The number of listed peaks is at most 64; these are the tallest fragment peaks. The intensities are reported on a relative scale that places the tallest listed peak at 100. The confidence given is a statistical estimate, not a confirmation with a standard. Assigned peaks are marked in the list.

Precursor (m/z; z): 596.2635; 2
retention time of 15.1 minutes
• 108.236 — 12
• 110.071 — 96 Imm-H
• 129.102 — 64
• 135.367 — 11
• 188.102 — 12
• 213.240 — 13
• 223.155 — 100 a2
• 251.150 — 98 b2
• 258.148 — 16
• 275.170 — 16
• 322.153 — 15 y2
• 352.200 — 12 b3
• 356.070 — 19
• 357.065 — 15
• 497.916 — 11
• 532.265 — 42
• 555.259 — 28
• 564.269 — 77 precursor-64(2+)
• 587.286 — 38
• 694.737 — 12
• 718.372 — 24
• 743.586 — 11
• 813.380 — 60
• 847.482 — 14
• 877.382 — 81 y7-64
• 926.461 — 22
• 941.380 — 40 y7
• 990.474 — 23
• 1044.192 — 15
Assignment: HLTM[Oxidation]QNEM[Oxidation]R
P(correct): 90%
Close rivals: -
Mods: oxidation on M4 and oxidation on M8 | Formula: C46H78N16O17S2 | Error: -4.0 ppm | Share of listed intensity explained: 52% | Protein match: Plasminogen receptor (KT) (Plgrkt, Q9D3P8) | Location: 31-39 | Observed mass: 1190.512 Da | Residues the ladder does not order: H1-L2, M4-E7, M8-R9

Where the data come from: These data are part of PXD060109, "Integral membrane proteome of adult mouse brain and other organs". The sample material stems from Mus musculus. Sample details: genotype: wild type; material: spleen; extract: integral membrane fraction (carbonate-extracted); time: adult. Proteins were digested with trypsin.